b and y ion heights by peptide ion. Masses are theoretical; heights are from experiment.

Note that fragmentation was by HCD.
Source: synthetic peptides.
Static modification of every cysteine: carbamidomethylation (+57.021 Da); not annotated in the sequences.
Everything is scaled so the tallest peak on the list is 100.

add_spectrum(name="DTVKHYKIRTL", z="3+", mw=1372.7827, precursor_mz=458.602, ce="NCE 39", mz_values=[132.102,217.082,233.150,291.156,315.719,389.251,397.250,436.735,465.780,502.335,529.827,579.361,581.304,629.885,630.430,744.367,793.493,930.552,1058.647], intensity_values=[7,24,6,2,5,39,9,1,100,83,30,19,3,5,71,1,77,25,2], label=["y1","b2","y2","b5²⁺","y5²⁺","y3","y6²⁺","b7²⁺","y7²⁺","y4","y8²⁺","y9²⁺","b5","y10²⁺","y5","b6","y6","y7","y8"])

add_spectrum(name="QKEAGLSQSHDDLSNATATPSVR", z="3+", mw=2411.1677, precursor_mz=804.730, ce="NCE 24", mz_values=[386.203,458.272,559.320,630.357,648.794,705.336,731.405,748.852,785.876,802.442,805.874,841.392,891.916,893.422,916.485,978.474,1003.517,1013.993,1070.001,1078.514], intensity_values=[12,50,50,62,12,25,100,25,25,38,25,38,12,38,38,38,50,38,12,62], label=["b3","y4","y5","y6","b12²⁺","b13²⁺","y7","b14²⁺","y15²⁺","y8","b15²⁺","b16²⁺","b17²⁺","y17²⁺","y9","y19²⁺","y10","y20²⁺","b21²⁺","y21²⁺"])

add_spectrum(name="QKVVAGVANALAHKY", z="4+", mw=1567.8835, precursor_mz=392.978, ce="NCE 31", mz_values=[182.081,257.161,259.640,310.176,316.182,329.519,351.700,356.229,408.722,444.240,447.235,455.298,493.775,518.272,522.285,557.804,583.356,631.356,682.425,702.393,753.462,816.436,887.473], intensity_values=[13,8,6,75,7,7,11,35,34,100,76,37,14,87,41,13,27,54,8,66,11,43,43], label=["y1","b2","y4²⁺","y2","y5²⁺","y9³⁺","y6²⁺","b3","y7²⁺","y8²⁺","y3","b4","y9²⁺","y4","y10²⁺","y11²⁺","b6","y5","b7","y6","b8","y7","y8"])

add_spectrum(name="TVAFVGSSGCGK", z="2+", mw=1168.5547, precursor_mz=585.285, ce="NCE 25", mz_values=[201.123,204.134,272.160,364.165,376.174,419.229,421.186,449.708,485.227,508.218,518.297,534.761,575.319,595.250,652.272,751.340,898.409,969.446], intensity_values=[56,2,39,2,4,25,5,4,9,6,8,1,1,11,100,58,38,96], label=["b2","y2","b3","y3","y8²⁺","b4","y4","y9²⁺","y10²⁺","y5","b5","y11²⁺","b6","y6","y7","y8","y9","y10"])

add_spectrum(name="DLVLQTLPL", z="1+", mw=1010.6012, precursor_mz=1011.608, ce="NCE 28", mz_values=[229.118,229.155,328.187,441.271,569.329,670.377,783.461], intensity_values=[25,27,100,80,30,86,59], label=["b2","y2","b3","b4","b5","b6","b7"])

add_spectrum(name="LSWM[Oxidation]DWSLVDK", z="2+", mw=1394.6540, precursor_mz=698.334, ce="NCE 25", mz_values=[147.113,201.123,262.140,361.208,387.203,474.292,505.237,534.238,561.324,598.276,641.792,649.265,747.404,835.344,862.430,922.376,1009.466,1035.460,1134.529,1195.545,1282.577], intensity_values=[8,11,26,13,4,6,2,6,13,100,27,5,12,3,25,2,29,2,3,14,12], label=["y1","b2","y2","y3","b3","y4","y8²⁺","b4","y5","y9²⁺","y10²⁺","b5","y6","b6","y7","b7","y8","b8","b9","y9","y10"])